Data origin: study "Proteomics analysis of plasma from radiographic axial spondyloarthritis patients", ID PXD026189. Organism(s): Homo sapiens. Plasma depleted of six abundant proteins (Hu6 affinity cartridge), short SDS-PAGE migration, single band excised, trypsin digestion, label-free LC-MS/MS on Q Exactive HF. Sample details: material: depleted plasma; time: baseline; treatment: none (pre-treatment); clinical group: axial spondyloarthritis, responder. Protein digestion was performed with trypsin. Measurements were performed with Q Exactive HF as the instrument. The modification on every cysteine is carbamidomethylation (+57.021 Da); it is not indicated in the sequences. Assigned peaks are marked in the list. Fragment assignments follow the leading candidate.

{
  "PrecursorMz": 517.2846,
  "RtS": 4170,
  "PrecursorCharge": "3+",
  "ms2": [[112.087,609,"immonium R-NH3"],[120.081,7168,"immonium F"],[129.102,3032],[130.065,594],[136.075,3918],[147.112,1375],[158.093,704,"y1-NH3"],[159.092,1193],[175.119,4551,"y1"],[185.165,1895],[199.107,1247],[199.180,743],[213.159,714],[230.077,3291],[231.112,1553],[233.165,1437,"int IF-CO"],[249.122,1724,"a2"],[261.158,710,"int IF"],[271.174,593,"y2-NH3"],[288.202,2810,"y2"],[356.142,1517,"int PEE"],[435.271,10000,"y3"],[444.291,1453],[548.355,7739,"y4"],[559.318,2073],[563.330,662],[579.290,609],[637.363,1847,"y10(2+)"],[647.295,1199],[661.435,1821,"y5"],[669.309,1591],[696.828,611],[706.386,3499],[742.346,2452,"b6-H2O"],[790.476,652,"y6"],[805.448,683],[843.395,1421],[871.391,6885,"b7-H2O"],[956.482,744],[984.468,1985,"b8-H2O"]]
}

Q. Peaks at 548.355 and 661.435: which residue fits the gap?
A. The match is leucine or isoleucine (L/I): gap 113.080, residue mass 113.084.

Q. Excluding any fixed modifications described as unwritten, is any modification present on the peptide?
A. No.

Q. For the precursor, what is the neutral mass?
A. 1548.832 Da, obtained as 3 × (m/z − 1.00728).

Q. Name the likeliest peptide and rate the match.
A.
- EFTRPEEIIFLR - near certain, 99%

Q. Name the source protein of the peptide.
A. Fibulin-1 (FBLN1, P23142), residues 608 to 619.

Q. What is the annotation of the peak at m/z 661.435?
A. The annotation at m/z 661.435 is y5, which stands for the last 5 residues (IIFLR), charge 1+.

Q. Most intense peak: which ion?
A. Assignment for m/z 435.271: y3, i.e. the last 3 residues (FLR), charge 1+.

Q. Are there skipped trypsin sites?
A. It has none.